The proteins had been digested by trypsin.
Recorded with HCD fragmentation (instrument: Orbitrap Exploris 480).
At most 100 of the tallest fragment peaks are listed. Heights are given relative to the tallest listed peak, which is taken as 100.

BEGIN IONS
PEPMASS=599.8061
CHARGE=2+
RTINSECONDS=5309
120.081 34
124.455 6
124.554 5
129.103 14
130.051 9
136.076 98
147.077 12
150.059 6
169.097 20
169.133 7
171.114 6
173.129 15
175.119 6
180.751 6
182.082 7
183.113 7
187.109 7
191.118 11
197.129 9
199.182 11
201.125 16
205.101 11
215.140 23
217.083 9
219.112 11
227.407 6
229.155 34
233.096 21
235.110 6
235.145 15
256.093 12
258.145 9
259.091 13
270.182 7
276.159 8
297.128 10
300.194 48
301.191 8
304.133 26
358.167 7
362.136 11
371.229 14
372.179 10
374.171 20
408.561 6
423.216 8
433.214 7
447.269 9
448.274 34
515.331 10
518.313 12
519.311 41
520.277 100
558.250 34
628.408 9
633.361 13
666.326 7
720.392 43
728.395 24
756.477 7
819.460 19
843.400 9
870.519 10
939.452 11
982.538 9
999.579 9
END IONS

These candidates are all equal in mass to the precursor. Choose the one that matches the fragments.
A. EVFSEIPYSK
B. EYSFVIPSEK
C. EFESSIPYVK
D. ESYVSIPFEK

D = ESYVSIPFEK.

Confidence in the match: very strong, 99%
Identified fragments:
- 120.081: F immonium
- 129.103: y1-H2O
- 136.076: Y immonium
- 217.083: b2
- 258.145: y2-H2O
- 276.159: y2
- 300.194: internal VSI
- 362.136: b3-H2O
- 374.171: internal PFE
- 423.216: y3
- 520.277: y4
- 633.361: y5
- 720.392: y6
- 819.460: y7
- 982.538: y8